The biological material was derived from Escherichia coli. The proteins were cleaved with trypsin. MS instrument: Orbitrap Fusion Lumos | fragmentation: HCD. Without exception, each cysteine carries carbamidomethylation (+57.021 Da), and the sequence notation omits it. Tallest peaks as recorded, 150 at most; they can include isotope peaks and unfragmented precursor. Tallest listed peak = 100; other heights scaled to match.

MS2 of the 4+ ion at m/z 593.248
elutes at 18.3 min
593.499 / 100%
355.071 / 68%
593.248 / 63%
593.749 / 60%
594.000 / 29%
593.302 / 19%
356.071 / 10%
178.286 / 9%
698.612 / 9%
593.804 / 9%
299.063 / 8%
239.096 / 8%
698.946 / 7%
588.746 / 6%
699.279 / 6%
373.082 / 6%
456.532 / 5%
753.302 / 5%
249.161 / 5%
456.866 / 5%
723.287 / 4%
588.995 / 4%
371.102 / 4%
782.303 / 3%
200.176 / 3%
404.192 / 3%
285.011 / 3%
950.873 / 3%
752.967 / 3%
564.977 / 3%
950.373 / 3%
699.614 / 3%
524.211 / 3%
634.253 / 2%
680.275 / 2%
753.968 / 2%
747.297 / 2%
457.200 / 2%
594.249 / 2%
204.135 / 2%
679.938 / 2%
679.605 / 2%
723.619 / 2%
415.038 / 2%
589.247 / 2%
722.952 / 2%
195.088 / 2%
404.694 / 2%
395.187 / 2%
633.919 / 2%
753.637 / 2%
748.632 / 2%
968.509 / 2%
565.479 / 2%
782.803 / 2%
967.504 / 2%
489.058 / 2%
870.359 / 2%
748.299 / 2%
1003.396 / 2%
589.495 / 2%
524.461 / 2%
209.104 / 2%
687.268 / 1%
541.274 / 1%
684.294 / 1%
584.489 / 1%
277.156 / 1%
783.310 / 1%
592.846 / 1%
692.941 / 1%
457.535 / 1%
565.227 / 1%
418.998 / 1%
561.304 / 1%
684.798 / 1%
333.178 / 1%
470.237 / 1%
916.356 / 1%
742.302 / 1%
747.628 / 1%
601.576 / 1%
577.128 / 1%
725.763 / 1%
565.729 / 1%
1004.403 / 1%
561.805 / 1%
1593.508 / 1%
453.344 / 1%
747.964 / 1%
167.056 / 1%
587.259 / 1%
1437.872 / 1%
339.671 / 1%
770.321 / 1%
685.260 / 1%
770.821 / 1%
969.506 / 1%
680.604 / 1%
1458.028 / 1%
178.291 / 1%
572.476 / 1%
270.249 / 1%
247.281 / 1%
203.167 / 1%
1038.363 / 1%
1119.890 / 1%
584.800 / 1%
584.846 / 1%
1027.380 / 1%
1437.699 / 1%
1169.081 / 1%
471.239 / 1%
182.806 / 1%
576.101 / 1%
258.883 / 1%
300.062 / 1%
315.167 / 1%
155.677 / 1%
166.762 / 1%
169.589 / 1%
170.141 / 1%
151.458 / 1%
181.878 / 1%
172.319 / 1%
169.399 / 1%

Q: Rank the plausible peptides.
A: LYGHCAEGDCREDEHAHEGK [secure, 99%]

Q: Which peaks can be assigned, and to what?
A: 204.135 = y2; 249.161 = a2; 277.156 = b2; 315.167 = y3-18; 333.178 = y3; 339.671 = y6^2; 395.187 = y7-18^2; 404.192 = y7^2; 404.694 = y7^2 M+1; 456.532 = y11^3; 456.866 = y11^3 M+1; 457.200 = y11^3 M+2; 457.535 = y11^3 M+3; 470.237 = y4; 524.211 = y18^4; 524.461 = y18^4 M+1; 541.274 = y5; 564.977 = y19^4; 565.227 = y19^4 M+1; 565.479 = y19^4 M+2; 565.729 = y19^4 M+3; 588.746 = parent-18^4; 588.995 = parent-17^4; 589.247 = parent-17^4 M+1; 589.495 = parent-17^4 M+2; 593.248 = parent^4; 593.499 = parent^4 M+1; 593.749 = parent^4 M+2; 594.000 = parent^4 M+3; 633.919 = y16^3; 634.253 = y16^3 M+1; 679.605 = y17^3; 679.938 = y17^3 M+1; 680.275 = y17^3 M+2; 680.604 = y17^3 M+3; 684.294 = y11^2; 684.798 = y11^2 M+1; 698.612 = y18^3; 698.946 = y18^3 M+1; 699.279 = y18^3 M+2; 699.614 = y18^3 M+3; 722.952 = b18^3; 723.287 = b18^3 M+1; 723.619 = b18^3 M+2; 752.967 = y19^3; 753.302 = y19^3 M+1; 753.637 = y19^3 M+2; 753.968 = y19^3 M+3; 770.321 = y13^2; 770.821 = y13^2 M+1; 782.303 = b13^2; 782.803 = b13^2 M+1; 783.310 = b13^2 M+2; 870.359 = y15^2; 950.373 = y16^2; 950.873 = y16^2 M+1; 1003.396 = b9; 1004.403 = b9 M+1